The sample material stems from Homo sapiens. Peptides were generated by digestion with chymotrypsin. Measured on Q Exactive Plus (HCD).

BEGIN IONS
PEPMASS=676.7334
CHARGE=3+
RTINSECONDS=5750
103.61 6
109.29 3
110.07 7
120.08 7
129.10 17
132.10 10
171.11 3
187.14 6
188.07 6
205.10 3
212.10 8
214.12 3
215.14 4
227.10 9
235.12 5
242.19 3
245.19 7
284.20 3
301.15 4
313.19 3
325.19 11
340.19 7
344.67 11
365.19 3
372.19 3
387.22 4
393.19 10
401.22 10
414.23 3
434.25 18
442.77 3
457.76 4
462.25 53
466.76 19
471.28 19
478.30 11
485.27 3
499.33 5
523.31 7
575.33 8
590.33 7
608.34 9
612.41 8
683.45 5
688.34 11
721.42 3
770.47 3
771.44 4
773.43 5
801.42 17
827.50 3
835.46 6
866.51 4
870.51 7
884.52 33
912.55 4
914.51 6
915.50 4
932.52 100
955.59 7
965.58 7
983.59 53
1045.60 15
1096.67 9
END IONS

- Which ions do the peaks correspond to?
  110.07 Imm-H | 132.10 y1 | 187.14 int. TI-28 | 212.10 int. PN | 214.12 int. GGV | 215.14 int. TI | 227.10 int. PE | 235.12 int. HP | 242.19 b2 | 245.19 y2 | 301.15 int. SGGV | 325.19 int. LPN | 340.19 int. PEL | 365.19 int. NIH | 434.25 b10-17^2 | 442.77 b10^2 | 457.76 y8-18^2 | 462.25 int. PNIH | 466.76 y8^2 | 471.28 y4 | 499.33 b5 | 523.31 y9^2 | 590.33 y5-18 | 608.34 y5 | 612.41 b6 | 683.45 b7 | 688.34 int. PNIHPE | 721.42 y6 | 770.47 b8 | 827.50 b9 | 835.46 y7 | 866.51 b10-18 | 884.52 b10 | 914.51 y8-18 | 932.52 y8 | 955.59 a11 | 965.58 b11-18 | 983.59 b11 | 1045.60 y9 | 1096.67 b12

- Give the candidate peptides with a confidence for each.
  1. LKGVTIASGGVLPNIHPELL (almost certain)

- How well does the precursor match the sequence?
  The calculated value is m/z 676.7332, and the resulting error is +0.2 ppm.